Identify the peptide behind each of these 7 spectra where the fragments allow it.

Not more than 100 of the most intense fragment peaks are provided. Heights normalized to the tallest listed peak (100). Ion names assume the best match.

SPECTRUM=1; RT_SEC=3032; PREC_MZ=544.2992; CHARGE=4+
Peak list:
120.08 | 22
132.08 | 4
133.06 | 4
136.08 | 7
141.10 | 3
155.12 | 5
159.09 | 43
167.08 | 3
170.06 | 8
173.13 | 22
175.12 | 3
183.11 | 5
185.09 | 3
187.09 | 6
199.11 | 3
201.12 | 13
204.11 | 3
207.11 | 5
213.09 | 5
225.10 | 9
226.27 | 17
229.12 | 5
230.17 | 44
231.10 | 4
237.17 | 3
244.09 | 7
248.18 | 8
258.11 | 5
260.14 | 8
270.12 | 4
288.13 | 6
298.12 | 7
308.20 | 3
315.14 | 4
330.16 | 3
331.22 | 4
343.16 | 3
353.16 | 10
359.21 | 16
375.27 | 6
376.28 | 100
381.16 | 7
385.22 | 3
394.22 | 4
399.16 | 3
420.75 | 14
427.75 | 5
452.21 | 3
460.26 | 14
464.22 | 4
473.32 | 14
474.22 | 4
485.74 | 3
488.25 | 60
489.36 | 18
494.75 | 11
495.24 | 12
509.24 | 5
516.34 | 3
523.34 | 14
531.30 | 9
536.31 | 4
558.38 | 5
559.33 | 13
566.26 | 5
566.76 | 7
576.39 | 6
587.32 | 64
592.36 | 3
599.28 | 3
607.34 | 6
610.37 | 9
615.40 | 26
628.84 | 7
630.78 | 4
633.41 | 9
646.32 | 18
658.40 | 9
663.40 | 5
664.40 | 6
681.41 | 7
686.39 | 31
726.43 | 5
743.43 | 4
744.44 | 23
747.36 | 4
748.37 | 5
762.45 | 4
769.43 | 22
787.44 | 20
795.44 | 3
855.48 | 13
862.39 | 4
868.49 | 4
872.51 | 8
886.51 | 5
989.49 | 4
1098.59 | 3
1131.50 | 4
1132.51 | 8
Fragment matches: none
Peptide call: unassigned

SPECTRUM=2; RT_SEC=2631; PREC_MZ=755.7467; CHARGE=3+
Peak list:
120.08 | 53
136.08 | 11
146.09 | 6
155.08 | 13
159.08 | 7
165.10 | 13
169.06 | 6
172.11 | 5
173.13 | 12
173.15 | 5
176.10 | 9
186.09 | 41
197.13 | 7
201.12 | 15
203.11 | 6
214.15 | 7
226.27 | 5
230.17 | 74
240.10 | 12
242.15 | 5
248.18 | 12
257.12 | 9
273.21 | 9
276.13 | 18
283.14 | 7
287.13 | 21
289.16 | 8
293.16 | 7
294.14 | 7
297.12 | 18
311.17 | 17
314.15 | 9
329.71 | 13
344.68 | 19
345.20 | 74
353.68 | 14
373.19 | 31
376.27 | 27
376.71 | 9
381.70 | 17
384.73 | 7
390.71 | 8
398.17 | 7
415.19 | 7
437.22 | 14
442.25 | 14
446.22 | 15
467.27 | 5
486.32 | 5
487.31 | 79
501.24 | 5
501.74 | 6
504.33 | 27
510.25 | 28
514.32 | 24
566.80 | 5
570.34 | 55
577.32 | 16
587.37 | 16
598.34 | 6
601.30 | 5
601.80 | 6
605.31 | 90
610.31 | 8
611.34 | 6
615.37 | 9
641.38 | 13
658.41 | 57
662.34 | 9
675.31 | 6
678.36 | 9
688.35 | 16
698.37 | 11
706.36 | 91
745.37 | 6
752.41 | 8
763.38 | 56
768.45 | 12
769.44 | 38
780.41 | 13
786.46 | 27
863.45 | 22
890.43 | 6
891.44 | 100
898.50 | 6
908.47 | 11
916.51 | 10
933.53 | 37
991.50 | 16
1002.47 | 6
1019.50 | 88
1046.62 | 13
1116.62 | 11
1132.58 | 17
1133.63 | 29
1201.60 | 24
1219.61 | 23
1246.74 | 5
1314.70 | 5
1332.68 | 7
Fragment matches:
376.27 y1
752.41 y11++
345.20 b1
605.31 b3
1019.50 b6
510.25 b6++
1132.58 b7
566.80 b7++
437.22 b5-NH3++
1002.47 b6-NH3
501.24 b6-H2O++
501.74 b6-NH3++
577.32 a3
991.50 a6
415.19 internal REE
230.17 whole tag
Peptide call: [TMT6plex]-DM[Oxidation]LREELADLQETVK[TMT6plex] selected as M+1 (probable)
Chemical formula: C91[13C]8H168N22[15N]2O33S; Theoretical neutral mass: 2263.2135 Da; Protein: Leucine-rich repeat flightless-interacting protein 2 (LRRFIP2, Q9Y608)

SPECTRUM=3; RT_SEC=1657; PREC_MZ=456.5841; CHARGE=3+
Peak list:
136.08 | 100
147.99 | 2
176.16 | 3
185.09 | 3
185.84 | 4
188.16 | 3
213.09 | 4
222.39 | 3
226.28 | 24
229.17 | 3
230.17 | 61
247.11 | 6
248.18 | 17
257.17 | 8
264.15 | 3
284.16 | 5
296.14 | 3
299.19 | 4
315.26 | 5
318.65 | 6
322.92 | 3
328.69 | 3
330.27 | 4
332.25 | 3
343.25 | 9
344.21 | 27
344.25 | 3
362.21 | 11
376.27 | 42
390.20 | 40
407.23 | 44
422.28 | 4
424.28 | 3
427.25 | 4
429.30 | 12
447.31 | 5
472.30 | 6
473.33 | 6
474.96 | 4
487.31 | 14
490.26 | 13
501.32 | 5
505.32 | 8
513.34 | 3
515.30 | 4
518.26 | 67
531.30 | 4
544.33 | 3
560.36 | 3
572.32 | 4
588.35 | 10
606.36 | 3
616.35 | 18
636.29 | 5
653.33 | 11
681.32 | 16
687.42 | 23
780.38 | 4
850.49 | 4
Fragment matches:
376.27 y1
505.32 y2
588.35 y3
687.42 y4
344.21 y4++
850.49 y5
390.20 b1
518.26 b2
681.32 b3
780.38 b4
487.31 y2-H2O
362.21 a1
490.26 a2
653.33 a3
185.09 internal T[Dehydrated]E-CO
213.09 internal T[Dehydrated]E
136.08 immonium Y
230.17 whole tag
Peptide call: [TMT6plex]-C[Carbamidomethyl]QYVT[Dehydrated]EK[TMT6plex] (probable)
Chemical formula: C55[13C]8H100N12[15N]2O17S; Theoretical neutral mass: 1366.7321 Da; Mass error: -1.2 ppm

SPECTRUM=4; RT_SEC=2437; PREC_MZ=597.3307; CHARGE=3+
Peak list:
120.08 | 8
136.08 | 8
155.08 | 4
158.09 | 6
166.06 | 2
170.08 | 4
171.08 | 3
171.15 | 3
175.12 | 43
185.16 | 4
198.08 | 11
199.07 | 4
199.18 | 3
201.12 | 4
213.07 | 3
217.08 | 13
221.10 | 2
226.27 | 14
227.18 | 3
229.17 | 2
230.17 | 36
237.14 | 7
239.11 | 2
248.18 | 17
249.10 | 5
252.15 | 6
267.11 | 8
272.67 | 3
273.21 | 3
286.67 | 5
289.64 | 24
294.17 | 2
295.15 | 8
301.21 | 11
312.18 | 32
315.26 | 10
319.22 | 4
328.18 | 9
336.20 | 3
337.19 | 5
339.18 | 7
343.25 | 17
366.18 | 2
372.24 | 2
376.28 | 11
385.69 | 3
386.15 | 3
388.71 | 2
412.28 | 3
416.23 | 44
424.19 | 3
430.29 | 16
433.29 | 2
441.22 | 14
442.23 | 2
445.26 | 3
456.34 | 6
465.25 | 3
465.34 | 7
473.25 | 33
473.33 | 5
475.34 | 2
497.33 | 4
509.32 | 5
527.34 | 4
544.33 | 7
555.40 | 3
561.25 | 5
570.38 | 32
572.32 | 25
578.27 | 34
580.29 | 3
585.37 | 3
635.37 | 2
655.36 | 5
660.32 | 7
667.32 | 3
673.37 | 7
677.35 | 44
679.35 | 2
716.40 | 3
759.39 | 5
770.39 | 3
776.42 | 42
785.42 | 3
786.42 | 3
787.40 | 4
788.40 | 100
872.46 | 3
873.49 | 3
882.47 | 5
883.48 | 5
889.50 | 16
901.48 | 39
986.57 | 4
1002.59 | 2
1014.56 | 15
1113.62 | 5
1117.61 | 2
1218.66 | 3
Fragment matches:
175.12 y1
312.18 y2
441.22 y3
578.27 y4
289.64 y4++
677.35 y5
339.18 y5++
776.42 y6
388.71 y6++
889.50 y7
445.26 y7++
1117.61 y9
1218.66 y10
301.21 b1
416.23 b2
473.25 b3
572.32 b4
673.37 b5
788.40 b6
901.48 b7
1014.56 b8
1113.62 b9
158.09 y1-NH3
294.17 y2-H2O
295.15 y2-NH3
424.19 y3-NH3
561.25 y4-NH3
660.32 y5-NH3
759.39 y6-NH3
872.46 y7-NH3
655.36 b5-H2O
770.39 b6-H2O
883.48 b7-H2O
273.21 a1
544.33 a4
873.49 a7
986.57 a8
199.07 internal TD-H2O
199.18 internal LL-CO
201.12 internal VT
217.08 internal TD
227.18 internal LL
237.14 internal VH
239.11 internal HE-CO
249.10 internal HE-H2O
267.11 internal HE
336.20 internal VVH
366.18 internal VHE
230.17 whole tag
Peptide call: [TMT6plex]-AN[Deamidated]GVTDLLVVHEHR (confident)
Chemical formula: C75[13C]4H129N22[15N]O24; Theoretical neutral mass: 1788.9685 Da; Mass error: +1.0 ppm; Protein: U3 small nucleolar ribonucleoprotein protein IMP4 (IMP4, Q96G21)

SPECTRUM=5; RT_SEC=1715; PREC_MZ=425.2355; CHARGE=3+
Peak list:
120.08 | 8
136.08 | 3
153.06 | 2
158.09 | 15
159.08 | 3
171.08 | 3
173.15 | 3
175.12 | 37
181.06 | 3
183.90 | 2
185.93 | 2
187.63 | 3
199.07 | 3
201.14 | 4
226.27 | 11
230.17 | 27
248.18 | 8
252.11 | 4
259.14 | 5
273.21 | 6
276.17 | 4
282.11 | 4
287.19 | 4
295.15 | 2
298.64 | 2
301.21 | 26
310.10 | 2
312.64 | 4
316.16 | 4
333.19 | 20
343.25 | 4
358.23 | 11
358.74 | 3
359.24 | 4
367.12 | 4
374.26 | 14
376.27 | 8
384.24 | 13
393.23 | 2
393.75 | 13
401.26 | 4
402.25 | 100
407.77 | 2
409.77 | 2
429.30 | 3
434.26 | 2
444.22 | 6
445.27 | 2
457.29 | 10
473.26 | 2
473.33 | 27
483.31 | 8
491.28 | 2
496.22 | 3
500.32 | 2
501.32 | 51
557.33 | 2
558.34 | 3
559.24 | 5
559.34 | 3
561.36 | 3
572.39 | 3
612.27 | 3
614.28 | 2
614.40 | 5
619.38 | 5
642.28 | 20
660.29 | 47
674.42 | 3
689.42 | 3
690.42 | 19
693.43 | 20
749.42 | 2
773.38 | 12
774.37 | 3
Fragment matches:
175.12 y1
276.17 y2
333.19 y3
660.29 y6
773.38 y7
301.21 b1
402.25 b2
501.32 b3
614.40 b4
158.09 y1-NH3
259.14 y2-NH3
316.16 y3-NH3
444.22 y4-H2O
642.28 y6-H2O
384.24 b2-H2O
483.31 b3-H2O
273.21 a1
374.26 a2
473.33 a3
159.08 internal GT
171.08 internal ES[Dehydrated]-CO
181.06 internal ES[Dehydrated]-H2O
199.07 internal ES[Dehydrated]
230.17 whole tag
Peptide call: [TMT6plex]-ATVLES[Dehydrated]EGTR (possible) / [TMT6plex]-ATVLESE[Dehydrated]GTR (unlikely) / [TMT6plex]-ATVLE[Dehydrated]SEGTR (unlikely)
Same sequence; the site is what is uncertain.
Protein: Stomatin-like protein 2, mitochondrial (STOML2, Q9UJZ1)

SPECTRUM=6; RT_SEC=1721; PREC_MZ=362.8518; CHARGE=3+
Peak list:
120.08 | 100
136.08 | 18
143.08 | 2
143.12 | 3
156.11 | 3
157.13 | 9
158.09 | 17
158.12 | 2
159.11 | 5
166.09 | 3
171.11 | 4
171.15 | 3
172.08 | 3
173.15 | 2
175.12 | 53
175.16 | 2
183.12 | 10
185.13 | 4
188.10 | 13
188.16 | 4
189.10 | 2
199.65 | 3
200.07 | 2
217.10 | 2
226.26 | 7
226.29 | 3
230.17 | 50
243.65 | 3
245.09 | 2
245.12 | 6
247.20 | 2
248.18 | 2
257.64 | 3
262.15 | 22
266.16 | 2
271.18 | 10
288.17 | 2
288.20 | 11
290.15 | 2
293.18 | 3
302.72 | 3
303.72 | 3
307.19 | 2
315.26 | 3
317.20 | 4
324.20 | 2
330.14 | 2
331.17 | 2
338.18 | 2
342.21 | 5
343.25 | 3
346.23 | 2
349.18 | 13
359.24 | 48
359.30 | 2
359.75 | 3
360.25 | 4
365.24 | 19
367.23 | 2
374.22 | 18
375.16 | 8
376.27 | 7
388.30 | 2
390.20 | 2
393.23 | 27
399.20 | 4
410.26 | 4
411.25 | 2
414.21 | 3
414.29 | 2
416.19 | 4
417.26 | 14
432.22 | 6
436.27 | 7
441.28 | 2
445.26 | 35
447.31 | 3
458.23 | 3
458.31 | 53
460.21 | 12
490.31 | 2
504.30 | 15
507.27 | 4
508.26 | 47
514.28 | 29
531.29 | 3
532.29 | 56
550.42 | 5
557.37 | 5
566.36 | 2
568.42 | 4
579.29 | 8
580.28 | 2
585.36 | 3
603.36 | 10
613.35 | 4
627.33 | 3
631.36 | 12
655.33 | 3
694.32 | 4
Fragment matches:
175.12 y1
262.15 y2
349.18 y3
432.22 y4
579.29 y5
290.15 y5++
694.32 y6
393.23 b1
508.26 b2
655.33 b3
158.09 y1-NH3
245.12 y2-NH3
331.17 y3-H2O
166.09 y3-H2O++
414.21 y4-H2O
365.24 a1
627.33 a3
120.08 immonium F
136.08 immonium Y
230.17 whole tag
Peptide call: [TMT6plex]-YDFT[Dehydrated]SSR (probable)
Chemical formula: C46[13C]4H72N11[15N]O15; Theoretical neutral mass: 1085.5345 Da; Mass error: -0.8 ppm; Protein: Very-long-chain enoyl-CoA reductase (TECR, Q9NZ01)

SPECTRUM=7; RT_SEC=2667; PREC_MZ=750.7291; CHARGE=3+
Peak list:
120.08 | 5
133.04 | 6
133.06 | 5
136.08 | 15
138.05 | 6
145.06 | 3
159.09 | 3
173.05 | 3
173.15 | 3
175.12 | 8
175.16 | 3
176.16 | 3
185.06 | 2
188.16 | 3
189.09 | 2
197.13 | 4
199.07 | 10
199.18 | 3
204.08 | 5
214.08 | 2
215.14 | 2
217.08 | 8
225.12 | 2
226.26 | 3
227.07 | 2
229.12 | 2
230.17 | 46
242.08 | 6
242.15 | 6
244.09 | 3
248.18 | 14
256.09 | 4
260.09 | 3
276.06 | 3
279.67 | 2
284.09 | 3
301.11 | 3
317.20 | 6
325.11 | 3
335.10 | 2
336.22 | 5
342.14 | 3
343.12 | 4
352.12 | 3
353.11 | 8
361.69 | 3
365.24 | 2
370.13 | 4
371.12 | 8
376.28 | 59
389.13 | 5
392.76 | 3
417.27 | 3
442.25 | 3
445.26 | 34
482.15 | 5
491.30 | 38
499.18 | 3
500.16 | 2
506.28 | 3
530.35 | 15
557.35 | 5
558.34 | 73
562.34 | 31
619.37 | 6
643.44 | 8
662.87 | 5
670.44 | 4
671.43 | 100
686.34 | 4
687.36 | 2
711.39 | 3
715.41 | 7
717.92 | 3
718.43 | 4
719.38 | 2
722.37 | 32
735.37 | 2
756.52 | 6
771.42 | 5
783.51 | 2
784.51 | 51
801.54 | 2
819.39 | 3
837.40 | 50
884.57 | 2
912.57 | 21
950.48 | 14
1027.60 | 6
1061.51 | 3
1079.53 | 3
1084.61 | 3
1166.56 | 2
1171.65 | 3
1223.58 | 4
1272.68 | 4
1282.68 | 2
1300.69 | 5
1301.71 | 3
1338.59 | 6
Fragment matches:
376.28 y1
491.30 y2
562.34 y3
722.37 y4
361.69 y4++
837.40 y5
950.48 y6
1079.53 y7
1166.56 y8
1223.58 y9
1338.59 y10
317.20 b1
445.26 b2
558.34 b3
671.43 b4
784.51 b5
912.57 b6
1027.60 b7
1084.61 b8
1171.65 b9
1300.69 b10
819.39 y5-H2O
1061.51 y7-H2O
1282.68 b10-H2O
417.27 a2
530.35 a3
643.44 a4
756.52 a5
145.06 internal GS
173.05 internal N[Deamidated]G
189.09 internal SE-CO
199.07 internal SE-H2O
217.08 internal SE
229.12 internal ID
242.08 internal N[Deamidated]GS-H2O
242.15 internal QI
244.09 internal QN[Deamidated]
260.09 internal N[Deamidated]GS
276.06 internal DC[Carbamidomethyl]
301.11 internal QN[Deamidated]G
389.13 internal N[Deamidated]GSE
133.04 immonium C(cam)
230.17 whole tag
Peptide call: [TMT6plex]-SQILIQN[Deamidated]GSEIDC[Carbamidomethyl]ADK[TMT6plex] (confident)
Chemical formula: C89[13C]8H162N22[15N]2O34S; Theoretical neutral mass: 2249.1615 Da; Mass error: +1.8 ppm; Protein: Serine/threonine-protein phosphatase 6 regulatory ankyrin repeat subunit C (ANKRD52, Q8NB46)

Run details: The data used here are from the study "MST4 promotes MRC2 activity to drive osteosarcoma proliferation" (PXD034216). The sample under study is from Homo sapiens. The study examines how the kinase MST4 drives osteosarcoma cell proliferation. SaOS-2 osteosarcoma cells overexpressing MST4 were compared with empty-vector control cells (three dish replicates each) by TMT-labelled quantitative proteomics, with follow-up PRM validation and siRNA knockdown of candidate proteins. Proteolysis was carried out with trypsin. Mass spectrometer: Orbitrap Fusion. Fragmentation method: HCD.